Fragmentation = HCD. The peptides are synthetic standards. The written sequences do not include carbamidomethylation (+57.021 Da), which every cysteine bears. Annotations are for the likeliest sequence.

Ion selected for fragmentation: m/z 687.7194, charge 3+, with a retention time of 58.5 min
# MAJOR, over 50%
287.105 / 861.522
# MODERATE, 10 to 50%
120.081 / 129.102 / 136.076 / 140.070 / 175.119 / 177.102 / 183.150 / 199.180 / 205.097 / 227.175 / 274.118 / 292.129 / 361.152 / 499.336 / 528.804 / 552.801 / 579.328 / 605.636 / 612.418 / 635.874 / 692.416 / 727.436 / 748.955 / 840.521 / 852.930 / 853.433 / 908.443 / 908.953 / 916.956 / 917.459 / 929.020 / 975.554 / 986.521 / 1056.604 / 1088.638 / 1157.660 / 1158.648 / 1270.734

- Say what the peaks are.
  - 175.119: y1
- 499.336: y4
- 612.418: y5
- 727.436: y6
- 840.521: y7
- 1056.604: y9
- 528.804: y9++
- 1157.660: y10
- 579.328: y10++
- 1270.734: y11
- 635.874: y11++
- 692.416: y12++
- 748.955: y13++
- 929.020: y16++
- 205.097: b2
- 292.129: b3
- 274.118: b3-H2O
- 177.102: a2
- 199.180: internal LL-CO
- 227.175: internal LL
- 361.152: internal SCL
- 120.081: imm. F

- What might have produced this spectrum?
  GFSCLLLLTSEIDLPVKR 99%

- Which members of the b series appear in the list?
  b2 and b3.

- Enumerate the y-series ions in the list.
  y1, y4, y5, y6, y7, y9, y10, y11, y12, y13 and y16.